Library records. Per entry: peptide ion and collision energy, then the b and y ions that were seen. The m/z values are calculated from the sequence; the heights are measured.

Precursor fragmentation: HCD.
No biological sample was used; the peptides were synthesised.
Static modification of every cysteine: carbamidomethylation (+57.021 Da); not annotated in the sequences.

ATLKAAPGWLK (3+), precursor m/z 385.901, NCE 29
147.113 ... 310 <y1>
173.092 ... 220 <b2>
243.158 ... 20 <b5(2+)>
260.197 ... 260 <y2>
300.679 ... 769 <y5(2+)>
414.271 ... 120 <b4>
435.763 ... 340 <y8(2+)>
446.276 ... 130 <y3>
485.308 ... 390 <b5>
492.305 ... 110 <y9(2+)>
503.298 ... 559 <y4>
542.829 ... 160 <y10(2+)>
556.345 ... 400 <b6>
600.350 ... 999 <y5>
671.388 ... 200 <y6>
710.420 ... 30 <b8>
742.425 ... 669 <y7>
870.520 ... 180 <y8>
896.499 ... 20 <b9>

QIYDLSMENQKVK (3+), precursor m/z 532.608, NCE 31
147.113 ... 430 <y1>
242.150 ... 150 <b2>
246.181 ... 200 <y2>
308.692 ... 40 <y5(2+)>
373.214 ... 40 <y6(2+)>
374.276 ... 240 <y3>
438.734 ... 300 <y7(2+)>
482.250 ... 699 <y8(2+)>
502.335 ... 120 <y4>
538.792 ... 809 <y9(2+)>
596.306 ... 839 <y10(2+)>
616.378 ... 430 <y5>
675.822 ... 60 <b11(2+)>
677.837 ... 999 <y11(2+)>
720.356 ... 30 <b6>
745.420 ... 769 <y6>
876.461 ... 509 <y7>
963.493 ... 629 <y8>
1076.577 ... 130 <y9>
1191.604 ... 40 <y10>

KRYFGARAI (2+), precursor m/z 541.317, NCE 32
132.102 ... 70 <y1>
203.139 ... 100 <y2>
285.203 ... 170 <b2>
359.240 ... 70 <y3>
440.251 ... 440 <b7(2+)>
475.770 ... 140 <b8(2+)>
477.269 ... 390 <y8(2+)>
487.299 ... 180 <y5>
634.367 ... 150 <y6>
723.394 ... 120 <b6>
797.430 ... 999 <y7>

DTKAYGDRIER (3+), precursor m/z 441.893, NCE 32
175.119 ... 100 <y1>
217.082 ... 20 <b2>
287.177 ... 80 <y4(2+)>
304.162 ... 10 <y2>
373.201 ... 50 <y6(2+)>
416.214 ... 20 <b4>
417.246 ... 20 <y3>
454.733 ... 260 <y7(2+)>
490.251 ... 999 <y8(2+)>
554.299 ... 380 <y9(2+)>
604.823 ... 30 <y10(2+)>

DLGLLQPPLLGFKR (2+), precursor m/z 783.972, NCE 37
175.119 ... 40 <y1>
229.118 ... 150 <b2>
286.140 ... 549 <b3>
303.214 ... 10 <y2>
399.224 ... 220 <b4>
415.766 ... 30 <y7(2+)>
464.292 ... 90 <y8(2+)>
507.304 ... 50 <y4>
512.308 ... 50 <b5>
620.388 ... 30 <y5>
733.472 ... 20 <y6>
830.525 ... 120 <y7>
927.577 ... 999 <y8>
1055.636 ... 190 <y9>
1168.720 ... 120 <y10>
1338.826 ... 10 <y12>

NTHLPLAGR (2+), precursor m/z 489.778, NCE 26
216.098 ... 30 <b2>
353.157 ... 300 <b3>
382.232 ... 470 <y7(2+)>
432.756 ... 80 <y8(2+)>
466.241 ... 240 <b4>
513.314 ... 999 <y5>
626.398 ... 330 <y6>
763.457 ... 180 <y7>

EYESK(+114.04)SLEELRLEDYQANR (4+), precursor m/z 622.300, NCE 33
175.119 ... 100 <y1>
289.162 ... 60 <y2>
293.113 ... 60 <b2>
360.199 ... 400 <y3>
422.156 ... 10 <b3>
488.258 ... 230 <y4>
574.284 ... 20 <b13(3+)>
582.791 ... 50 <y9(2+)>
639.333 ... 320 <y10(2+)>
651.321 ... 250 <y5>
660.004 ... 20 <y15(3+)>
689.015 ... 20 <y16(3+)>
703.855 ... 440 <y11(2+)>
766.348 ... 80 <y6>
768.376 ... 999 <y12(2+)>
786.384 ... 20 <y18(3+)>
824.918 ... 250 <y13(2+)>
860.923 ... 20 <b13(2+)>
868.434 ... 490 <y14(2+)>
895.390 ... 40 <y7>
918.437 ... 20 <b14(2+)>
989.503 ... 20 <y15(2+)>
1008.474 ... 40 <y8>
1033.019 ... 20 <y16(2+)>

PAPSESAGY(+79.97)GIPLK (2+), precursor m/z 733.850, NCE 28
147.113 ... 160 <y1>
169.097 ... 170 <b2>
260.197 ... 20 <y2>
357.250 ... 509 <y3>
569.257 ... 20 <b6>
649.805 ... 999 <y12(2+)>
685.324 ... 130 <y13(2+)>
827.406 ... 160 <y7>
898.443 ... 100 <y8>
985.475 ... 190 <y9>
997.366 ... 30 <b10>
1110.450 ... 90 <b11>
1114.518 ... 100 <y10>
1201.550 ... 150 <y11>
1298.603 ... 170 <y12>

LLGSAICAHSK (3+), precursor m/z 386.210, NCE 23
147.113 ... 20 <y1>
227.175 ... 190 <b2>
234.145 ... 70 <y2>
301.639 ... 30 <y5(2+)>
358.181 ... 110 <y6(2+)>
371.204 ... 40 <y3>
393.700 ... 180 <y7(2+)>
437.216 ... 110 <y8(2+)>
442.241 ... 90 <y4>
465.727 ... 999 <y9(2+)>
522.269 ... 310 <y10(2+)>
602.271 ... 410 <y5>
715.356 ... 190 <y6>
786.393 ... 100 <y7>
873.425 ... 30 <y8>
930.446 ... 30 <y9>

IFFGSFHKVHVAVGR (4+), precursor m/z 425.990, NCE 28
175.119 ... 90 <y1>
232.140 ... 40 <y2>
261.160 ... 130 <b2>
319.690 ... 110 <y6(2+)>
331.209 ... 100 <y3>
334.870 ... 40 <y9(3+)>
369.224 ... 50 <y7(2+)>
383.893 ... 30 <y10(3+)>
402.246 ... 340 <y4>
408.228 ... 20 <b3>
412.904 ... 100 <y11(3+)>
431.911 ... 380 <y12(3+)>
433.272 ... 70 <y8(2+)>
480.933 ... 999 <y13(3+)>
482.756 ... 20 <b8(2+)>
501.314 ... 250 <y5>
501.801 ... 210 <y9(2+)>
529.956 ... 529 <y14(3+)>
532.290 ... 70 <b9(2+)>
575.336 ... 110 <y10(2+)>
618.852 ... 170 <y11(2+)>
638.373 ... 200 <y6>
647.362 ... 919 <y12(2+)>
650.353 ... 20 <b11(2+)>
720.897 ... 200 <y13(2+)>
737.442 ... 140 <y7>
865.537 ... 70 <y8>

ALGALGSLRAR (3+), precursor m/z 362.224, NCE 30
175.119 ... 50 <y1>
185.128 ... 70 <b2>
242.150 ... 30 <b3>
330.201 ... 40 <y6(2+)>
386.743 ... 110 <y7(2+)>
422.262 ... 80 <y8(2+)>
450.772 ... 999 <y9(2+)>
507.314 ... 80 <y10(2+)>
659.395 ... 50 <y6>